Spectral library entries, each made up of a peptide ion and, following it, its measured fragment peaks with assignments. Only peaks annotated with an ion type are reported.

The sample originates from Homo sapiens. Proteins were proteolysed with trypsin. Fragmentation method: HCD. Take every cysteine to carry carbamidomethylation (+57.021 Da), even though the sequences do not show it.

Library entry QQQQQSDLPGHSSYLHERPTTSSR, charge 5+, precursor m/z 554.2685
101.071 21 a1
110.071 21 Imm-H
136.076 20 Imm-Y
155.081 6 internal PG
175.118 19 y1
203.066 6 internal SD
239.113 7 b2-18
240.097 22 b2-17
257.124 23 b2
292.141 6 internal PGH
357.516 6 y9^3
367.172 6 b3-18
368.155 12 b3-17
385.183 8 b3
432.224 6 y4-18
467.241 12 y8^2
495.229 9 b4-18
507.587 7 y13^3
513.244 8 b4
535.769 12 y9^2
572.280 12 y15^3
604.630 100 y16^3
624.279 6 b5-17
642.319 12 y17^3
717.358 11 y12^2
760.875 43 y13^2
825.346 7 b7-18
857.918 11 y15^2
906.439 16 y16^2
ID confidence: confident

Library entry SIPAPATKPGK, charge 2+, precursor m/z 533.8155
129.102 19 y1-18
130.086 2 y1-17
141.102 46 internal PA-28
147.113 4 y1
155.081 2 internal PG
169.097 47 internal PA
173.128 59 a2
201.123 11 b2
204.134 3 y2
212.139 4 internal TK-18
230.150 14 internal TK
240.134 2 internal APA
252.134 3 internal PAT-18
266.149 2 internal PAP
270.145 17 internal PAT
283.176 4 y3-18
298.176 3 b3
301.187 21 y3
337.187 4 internal PAPA
340.708 15 y7-18^2
341.182 2 internal APAT
349.713 100 y7^2
385.231 8 y8^2
398.239 27 internal PATK
429.281 7 y4
433.757 9 y9^2
438.234 4 internal PAPAT
495.291 2 internal PATKP
512.320 2 y5-18
530.329 16 y5
552.315 2 internal PATKPG
566.329 10 internal PAPATK
583.354 2 y6-18
601.366 15 y6
680.409 6 y7-18
698.419 91 y7
751.447 2 y8-18
769.455 14 y8
866.508 20 y9
ID confidence: confident

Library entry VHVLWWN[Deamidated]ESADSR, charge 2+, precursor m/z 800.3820
102.055 5 Imm-E
110.072 21 Imm-H
158.093 4 y1-17
159.092 7 Imm-W
175.119 16 y1
187.072 11 internal AD
209.140 16 a2
237.135 100 b2
262.151 44 y2
336.203 78 b3
449.288 19 b4
535.249 7 y5
607.368 4 a5
635.368 12 b5
664.289 24 y6
750.847 5 y12^2
751.345 5 y12^2 isotope
779.316 29 y7
821.441 6 b6
965.396 28 y8
1151.477 23 y9
1264.563 26 y10
1363.625 17 y11
ID confidence: confident

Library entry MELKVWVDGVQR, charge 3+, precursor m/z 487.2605
129.112 2 Imm-R
159.091 10 Imm-W
175.118 18 y1
233.095 28 a2
242.185 16 internal LK
261.090 21 b2
286.152 20 y2-17
303.177 17 y2
341.252 7 internal LKV
371.191 2 internal VDGV
402.247 6 y3
442.242 5 y4-17
459.266 100 y4
543.807 4 y9^2
556.281 6 y5-18
574.293 64 y5
583.327 4 b5-18
656.361 6 y11-17^2
673.359 24 y6
787.420 5 b6
841.433 4 y7-18
859.440 51 y7
940.499 3 y8-18
958.509 28 y8
ID confidence: confident